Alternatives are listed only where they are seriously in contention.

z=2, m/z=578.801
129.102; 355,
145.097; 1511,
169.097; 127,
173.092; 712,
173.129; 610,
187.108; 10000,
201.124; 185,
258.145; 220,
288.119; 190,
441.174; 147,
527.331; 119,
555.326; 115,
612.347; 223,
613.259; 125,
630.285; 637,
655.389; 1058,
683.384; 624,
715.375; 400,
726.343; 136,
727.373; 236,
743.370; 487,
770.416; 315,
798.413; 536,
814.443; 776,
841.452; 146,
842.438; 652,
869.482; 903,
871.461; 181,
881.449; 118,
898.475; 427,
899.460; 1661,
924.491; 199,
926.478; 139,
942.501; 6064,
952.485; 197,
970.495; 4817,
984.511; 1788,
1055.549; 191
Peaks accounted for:
m/z 145.097: a(2)
m/z 169.097: y(2)-H2O
m/z 173.092: b(2)
m/z 187.108: y(2)
m/z 258.145: y(3)
m/z 288.119: b(3)
m/z 613.259: b(6)-NH3
m/z 630.285: b(6)
m/z 715.375: a(7)
m/z 726.343: b(7)-NH3
m/z 743.370: b(7)
m/z 814.443: a(8)
m/z 842.438: b(8)
m/z 869.482: y(9)
m/z 871.461: a(9)
m/z 881.449: b(9)-H2O
m/z 899.460: b(9)
m/z 942.501: a(10)
m/z 952.485: b(10)-H2O
m/z 970.495: b(10)
m/z 984.511: y(10)
m/z 1055.549: y(11)
Possible identities:
1. TADGERLVGAPA (99%)
Mods: none; Source protein: Heat shock protein hsp-6 (hsp-6, P11141); Location: 72-83; Organism: Caenorhabditis elegans; Termini: one end was not made by the enzyme; Stretches of unproven order: G4-R6, P11-A12

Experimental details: The specimen is from Caenorhabditis elegans. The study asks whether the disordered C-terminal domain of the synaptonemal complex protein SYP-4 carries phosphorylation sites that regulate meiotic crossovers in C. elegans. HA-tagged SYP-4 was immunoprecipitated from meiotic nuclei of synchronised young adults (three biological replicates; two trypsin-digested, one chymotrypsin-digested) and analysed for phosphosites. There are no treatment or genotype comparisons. Experimental condition: strain: syp-4::ha(ie29); gfp::cosa-1(meIs8); genotype: HA-tagged SYP-4, GFP-tagged COSA-1; material: meiotic nuclei from germline; time: young adult (48 hours after L1); medium: peptone-enriched nematode growth medium with E. coli OP50; treatment: bait: anti-HA antibody (SYP-4::HA); extract: anti-HA immunoprecipitation, in-gel digestion. Digestion enzyme: chymotrypsin.